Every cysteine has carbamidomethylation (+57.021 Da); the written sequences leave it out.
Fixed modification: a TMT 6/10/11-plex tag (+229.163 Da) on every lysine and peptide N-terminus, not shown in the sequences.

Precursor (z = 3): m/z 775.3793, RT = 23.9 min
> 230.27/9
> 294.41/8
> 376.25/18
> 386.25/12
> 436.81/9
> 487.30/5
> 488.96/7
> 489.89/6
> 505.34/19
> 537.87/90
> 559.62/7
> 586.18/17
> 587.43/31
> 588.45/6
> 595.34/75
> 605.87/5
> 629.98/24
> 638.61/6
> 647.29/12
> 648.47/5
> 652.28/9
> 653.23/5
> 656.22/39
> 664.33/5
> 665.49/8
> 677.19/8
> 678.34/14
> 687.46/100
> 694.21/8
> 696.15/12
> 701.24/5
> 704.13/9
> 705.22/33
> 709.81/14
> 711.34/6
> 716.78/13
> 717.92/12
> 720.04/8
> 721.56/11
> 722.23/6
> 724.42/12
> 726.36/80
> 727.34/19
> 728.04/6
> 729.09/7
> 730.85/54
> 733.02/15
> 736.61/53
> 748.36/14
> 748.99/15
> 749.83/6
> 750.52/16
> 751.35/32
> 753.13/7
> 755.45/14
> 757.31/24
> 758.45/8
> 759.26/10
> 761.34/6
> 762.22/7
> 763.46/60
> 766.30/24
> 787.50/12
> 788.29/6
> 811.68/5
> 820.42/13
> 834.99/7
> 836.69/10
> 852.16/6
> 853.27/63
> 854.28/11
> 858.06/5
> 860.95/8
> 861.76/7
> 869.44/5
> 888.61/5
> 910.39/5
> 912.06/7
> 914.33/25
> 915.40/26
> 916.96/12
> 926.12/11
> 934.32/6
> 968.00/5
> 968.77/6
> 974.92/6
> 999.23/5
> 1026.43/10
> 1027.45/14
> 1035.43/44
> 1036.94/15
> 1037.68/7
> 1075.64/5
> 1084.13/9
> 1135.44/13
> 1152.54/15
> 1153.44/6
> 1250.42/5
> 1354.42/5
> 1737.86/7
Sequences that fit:
- KPSTSDDS(ph)DSNFEK | 95%
- KPSTSDDSDS(ph)NFEK | 5%
Elemental formula: C87[13C]12H158N20[15N]3O38P
Share of listed intensity explained: 44%
Cleavages seen: 10 of 13
Species: Homo sapiens
Measured neutral mass: 2323.116 Da
Order not fixed by the main ion series: P2-S3, S5-D6, S8-D9
What each peak is (first sequence):
m/z 294.41: b1++
m/z 376.25: y1
m/z 386.25: b3++
m/z 436.81: b4++
m/z 487.30: y2-H2O
m/z 505.34: y2
m/z 537.87: b6++
m/z 587.43: b1
m/z 588.45: b1 isotope
m/z 595.34: b7++
m/z 629.98: b8-H3PO4++
m/z 652.28: y3
m/z 687.46: b9-H3PO4++
m/z 730.85: b10-H3PO4++
m/z 736.61: b9++
m/z 748.36: y4-H2O
m/z 766.30: y4
m/z 820.42: y13-H3PO4++
m/z 836.69: b11++
m/z 853.27: y5
m/z 854.28: y5 isotope
m/z 869.44: y13++
m/z 910.39: b12++
m/z 926.12: b13-H3PO4++
m/z 974.92: b13++
m/z 1135.44: y7
m/z 1152.54: y8-H3PO4
m/z 1153.44: y8-H3PO4 isotope
m/z 1250.42: y8

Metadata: Sample origin: Homo sapiens. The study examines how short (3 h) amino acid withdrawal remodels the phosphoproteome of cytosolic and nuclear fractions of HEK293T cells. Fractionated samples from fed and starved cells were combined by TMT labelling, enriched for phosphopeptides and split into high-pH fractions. Recorded for this sample: strain: HEK293T; material: cells; extract: phosphopeptide enrichment (Fe-NTA); fraction: 5. Digestion was done with trypsin. Data were collected with CID fragmentation on Orbitrap Fusion Lumos. MS2 resolution: low (0.5 m/z tolerance).